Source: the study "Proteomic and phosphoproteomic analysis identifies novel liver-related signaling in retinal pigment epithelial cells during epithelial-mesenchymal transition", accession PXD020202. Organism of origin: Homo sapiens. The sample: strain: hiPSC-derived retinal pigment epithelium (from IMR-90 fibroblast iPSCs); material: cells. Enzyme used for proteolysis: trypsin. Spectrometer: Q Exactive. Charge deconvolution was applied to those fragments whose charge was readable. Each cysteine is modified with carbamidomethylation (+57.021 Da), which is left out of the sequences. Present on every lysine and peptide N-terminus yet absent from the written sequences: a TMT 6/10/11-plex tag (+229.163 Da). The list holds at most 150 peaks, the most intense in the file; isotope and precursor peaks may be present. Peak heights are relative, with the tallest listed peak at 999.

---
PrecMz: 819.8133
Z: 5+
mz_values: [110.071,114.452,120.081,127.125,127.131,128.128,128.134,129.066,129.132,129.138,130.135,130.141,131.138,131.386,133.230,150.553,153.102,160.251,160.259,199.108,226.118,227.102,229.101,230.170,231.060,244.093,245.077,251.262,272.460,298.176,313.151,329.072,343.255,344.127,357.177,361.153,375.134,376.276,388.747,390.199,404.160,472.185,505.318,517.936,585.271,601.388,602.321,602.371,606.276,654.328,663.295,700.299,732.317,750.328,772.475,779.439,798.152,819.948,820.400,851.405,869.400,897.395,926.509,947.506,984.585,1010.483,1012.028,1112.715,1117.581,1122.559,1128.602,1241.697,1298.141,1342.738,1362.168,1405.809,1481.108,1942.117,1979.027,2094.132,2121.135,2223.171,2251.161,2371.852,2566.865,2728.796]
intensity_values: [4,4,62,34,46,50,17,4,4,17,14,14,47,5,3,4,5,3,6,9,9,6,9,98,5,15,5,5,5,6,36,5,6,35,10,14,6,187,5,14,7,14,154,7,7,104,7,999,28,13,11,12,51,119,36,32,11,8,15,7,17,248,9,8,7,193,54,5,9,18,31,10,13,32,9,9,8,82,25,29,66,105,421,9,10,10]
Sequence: CSEGSFLLTTFPRPVTVEPMDQLDDEEGLPEK
Conf.: high, 90%
Not ruled out: n/a
Modified residues: only the fixed ones; Error: +0.8 ppm; Explained intensity: 81%; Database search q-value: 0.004; Taxon: Homo sapiens; Measured neutral mass: 4094.030 Da; Order taken from the database: S2-E3, L8-T16, V17-E18, P19-E27, G28-L29
Marked peaks:
120.08 immonium F
127.13 reporter
127.13 reporter
128.13 reporter
128.13 reporter
129.13 reporter
129.14 reporter
130.14 reporter
130.14 reporter
131.14 reporter
199.11 EP-CO internal
227.10 EP internal
229.10 PM internal
230.17 intact tag
231.06 DD internal
244.09 DQ internal
245.08 DE internal
298.18 PVT internal
344.13 PMD internal
357.18 DQL internal
375.13 MDQ internal
376.28 y1+
390.20 b1+
472.19 PMDQ internal
505.32 y2+
585.27 PMDQL internal
602.37 y3+
606.28 b3+
663.30 b4+
700.30 PMDQLD internal
732.32 b5-H2O+
750.33 b5+
772.48 y5+
869.40 a6+
897.40 b6+
1010.48 b7+
1012.03 b16++
2223.17 a18+
2251.16 b18+